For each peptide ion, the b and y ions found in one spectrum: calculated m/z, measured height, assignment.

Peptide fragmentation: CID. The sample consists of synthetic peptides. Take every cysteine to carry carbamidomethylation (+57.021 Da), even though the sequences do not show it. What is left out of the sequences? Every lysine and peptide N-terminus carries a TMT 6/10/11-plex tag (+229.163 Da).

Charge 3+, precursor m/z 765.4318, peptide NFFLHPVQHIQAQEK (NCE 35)
317.192 | 3 y3^2
344.213 | 5 b1
376.276 | 38 y1
416.740 | 1 y5^2
444.750 | 11 b5^2
473.282 | 7 y6^2
491.282 | 9 b2
493.276 | 4 b6^2
505.318 | 18 y2
541.811 | 21 y7^2
605.841 | 4 y8^2
606.840 | 31 b8^2
633.377 | 26 y3
638.350 | 19 b3
655.375 | 7 y9^2
675.369 | 51 b9^2
704.414 | 100 y4
751.434 | 42 b4
772.431 | 4 y11^2
795.941 | 47 b11^2
828.973 | 2 y12^2
831.459 | 29 b12^2
832.473 | 81 y5
888.493 | 62 b5
895.489 | 18 b13^2
902.507 | 7 y13^2
945.557 | 36 y6
960.010 | 22 b14^2
976.041 | 4 y14^2
985.546 | 4 b6
1082.616 | 18 y7
1084.614 | 19 b7
1210.674 | 9 y8
1212.673 | 13 b8
1309.743 | 2 y9
1349.732 | 2 b9
1406.795 | 3 y10

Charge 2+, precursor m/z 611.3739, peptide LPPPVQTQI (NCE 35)
260.160 | 6 y2
343.254 | 85 b1
361.208 | 18 y3
440.307 | 3 b2
489.267 | 40 y4
537.360 | 100 b3
588.335 | 11 y5
733.481 | 38 b5
782.441 | 1 y7
861.540 | 47 b6
879.493 | 81 y8
962.587 | 25 b7

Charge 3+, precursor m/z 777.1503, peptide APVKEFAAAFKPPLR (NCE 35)
301.207 | 11 b1
427.797 | 4 b4^2
482.309 | 23 y4
492.318 | 16 b5^2
493.821 | 3 y6^2
497.328 | 1 b3
529.340 | 4 y7^2
564.858 | 3 y8^2
565.852 | 20 b6^2
600.377 | 3 y9^2
601.371 | 30 b7^2
636.889 | 29 b8^2
672.408 | 24 b9^2
673.911 | 11 y10^2
738.432 | 2 y11^2
745.942 | 9 b10^2
839.566 | 9 y5
854.586 | 2 b4
917.061 | 8 y12^2
924.571 | 57 b11^2
966.595 | 1 y13^2
973.098 | 4 b12^2
983.629 | 4 b5
986.635 | 15 y6
1015.122 | 100 y14^2
1057.672 | 15 y7
1078.166 | 13 b14^2
1128.709 | 14 y8
1130.697 | 2 b6
1199.746 | 9 y9
1201.734 | 2 b7
1272.772 | 2 b8
1343.809 | 2 b9
1346.815 | 6 y10
1475.857 | 2 y11
1490.877 | 2 b10

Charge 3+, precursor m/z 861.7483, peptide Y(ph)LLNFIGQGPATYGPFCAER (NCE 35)
304.162 | 1 y2
341.652 | 2 y5^2
375.199 | 4 y3
418.690 | 2 y7^2
473.200 | 7 b1
500.221 | 3 y8^2
535.229 | 7 y4
550.745 | 5 y9^2
586.284 | 5 b2
634.790 | 30 y11^2
663.301 | 40 y12^2
682.298 | 2 y5
699.368 | 10 b3
727.330 | 20 y13^2
755.841 | 48 y14^2
779.350 | 43 y6
812.383 | 32 y15^2
813.411 | 30 b4
836.372 | 100 y7
885.917 | 8 y16^2
942.939 | 6 y17^2
960.479 | 34 b5
999.435 | 45 y8
1056.023 | 4 y19^2
1073.563 | 64 b6
1100.483 | 18 y9
1130.585 | 11 b7
1171.520 | 5 y10
1258.643 | 37 b8
1268.573 | 20 y11
1315.665 | 23 b9
1325.594 | 9 y12
1453.653 | 1 y13
1483.755 | 2 b11
1510.674 | 5 y14
1747.866 | 2 b13
1804.887 | 1 b14